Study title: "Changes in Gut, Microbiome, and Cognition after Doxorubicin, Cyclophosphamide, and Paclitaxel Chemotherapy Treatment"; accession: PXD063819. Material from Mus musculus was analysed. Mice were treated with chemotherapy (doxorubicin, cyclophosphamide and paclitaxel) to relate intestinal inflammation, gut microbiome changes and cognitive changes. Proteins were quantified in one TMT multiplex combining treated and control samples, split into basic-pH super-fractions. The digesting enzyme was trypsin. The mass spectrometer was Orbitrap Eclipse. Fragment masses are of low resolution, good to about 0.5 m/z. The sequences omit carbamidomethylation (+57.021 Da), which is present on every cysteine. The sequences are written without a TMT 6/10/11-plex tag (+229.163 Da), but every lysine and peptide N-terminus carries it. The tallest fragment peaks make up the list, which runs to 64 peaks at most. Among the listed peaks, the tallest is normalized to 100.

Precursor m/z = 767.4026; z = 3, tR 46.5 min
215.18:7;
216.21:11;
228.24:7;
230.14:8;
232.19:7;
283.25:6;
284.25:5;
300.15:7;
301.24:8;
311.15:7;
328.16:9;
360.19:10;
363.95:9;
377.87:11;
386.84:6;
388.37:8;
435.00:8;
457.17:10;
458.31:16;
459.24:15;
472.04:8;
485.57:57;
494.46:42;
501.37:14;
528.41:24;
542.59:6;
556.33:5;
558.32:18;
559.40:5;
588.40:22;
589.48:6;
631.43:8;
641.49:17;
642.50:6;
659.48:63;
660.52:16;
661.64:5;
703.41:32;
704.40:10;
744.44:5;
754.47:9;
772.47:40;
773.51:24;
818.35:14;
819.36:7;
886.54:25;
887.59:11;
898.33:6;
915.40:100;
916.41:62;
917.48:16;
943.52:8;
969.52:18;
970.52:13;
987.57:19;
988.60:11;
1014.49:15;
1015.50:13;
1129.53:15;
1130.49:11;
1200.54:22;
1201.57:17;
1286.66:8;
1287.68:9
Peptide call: ASLGTLNTLADVPDDEVQGR
Confidence: confident, 99%
Other candidates: none in contention
Mods: only the fixed ones | Chemical formula: C94[13C]4H163N26[15N]O36 | Share of listed intensity explained: 74% | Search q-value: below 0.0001 | Precursor neutral mass: 2299.186 Da
Peak identities:
215.18:7 = y2-NH3;
216.21:11 = unassigned;
228.24:7 = unassigned;
230.14:8 = y4^2;
232.19:7 = y2;
283.25:6 = unassigned;
284.25:5 = unassigned;
300.15:7 = unassigned;
301.24:8 = b1;
311.15:7 = unassigned;
328.16:9 = unassigned;
360.19:10 = y3;
363.95:9 = unassigned;
377.87:11 = unassigned;
386.84:6 = b6^2;
388.37:8 = b2;
435.00:8 = unassigned;
457.17:10 = unassigned;
458.31:16 = y8^2;
459.24:15 = y4;
472.04:8 = unassigned;
485.57:57 = unassigned;
494.46:42 = b8^2;
501.37:14 = b3;
528.41:24 = unassigned;
542.59:6 = unassigned;
556.33:5 = y10-H2O^2;
558.32:18 = b4;
559.40:5 = b4+i;
588.40:22 = y5;
589.48:6 = y5+i;
631.43:8 = a5;
641.49:17 = unassigned;
642.50:6 = unassigned;
659.48:63 = b5;
660.52:16 = b5+i;
661.64:5 = unassigned;
703.41:32 = y6;
704.40:10 = y6+i;
744.44:5 = a6;
754.47:9 = b6-H2O;
772.47:40 = b6;
773.51:24 = b6+i;
818.35:14 = y7;
819.36:7 = y7+i;
886.54:25 = b7;
887.59:11 = b7+i;
898.33:6 = y8-NH3;
915.40:100 = y8;
916.41:62 = y8+i;
917.48:16 = unassigned;
943.52:8 = unassigned;
969.52:18 = b8-H2O;
970.52:13 = unassigned;
987.57:19 = b8;
988.60:11 = b8+i;
1014.49:15 = y9;
1015.50:13 = unassigned;
1129.53:15 = y10;
1130.49:11 = y10+i;
1200.54:22 = y11;
1201.57:17 = y11+i;
1286.66:8 = b11;
1287.68:9 = unassigned